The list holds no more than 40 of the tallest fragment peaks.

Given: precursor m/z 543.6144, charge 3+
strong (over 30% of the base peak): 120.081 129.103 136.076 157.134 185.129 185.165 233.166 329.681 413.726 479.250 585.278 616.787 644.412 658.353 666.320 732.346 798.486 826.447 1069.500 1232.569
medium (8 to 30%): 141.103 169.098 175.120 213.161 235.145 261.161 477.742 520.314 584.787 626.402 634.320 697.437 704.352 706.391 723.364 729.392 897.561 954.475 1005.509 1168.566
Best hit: ALIVYDTM[+15.9949]WGSTKK
Reliability: 90%
Chemical formula: C74H117N17O22S; Precursor mass error: -4.1 ppm; Explained intensity: 37%; Backbone bonds with an ion: 7 of 13; Measured neutral mass: 1627.821 Da; Residues the ladder does not order: A1-L2, T7-M8, G10-K14
Matched peaks:
157.134 → a2
616.787 → y10^2
185.129 → b2
666.320 → y11^2
136.076 → imm(Y)
129.103 → y1-H2O
1069.500 → y9
1232.569 → y10
706.391 → y6
954.475 → y8
520.314 → y5
584.787 → y10-CH4SO^2
1168.566 → y10-CH4SO
477.742 → y8^2
634.320 → y11-CH4SO^2
1005.509 → y9-CH4SO

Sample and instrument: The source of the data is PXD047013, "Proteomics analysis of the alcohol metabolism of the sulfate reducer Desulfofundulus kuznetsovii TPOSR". Biological source: Desulfofundulus sp. TPOSR. Recorded for this sample: strain: TPOSR (DSM 110707); genome: GCF_011393055.1; material: cells; treatment: lactate (20 mM) as electron donor; time: mid-exponential phase. The proteins had been digested by trypsin. These are HCD spectra acquired on Orbitrap Exploris 480.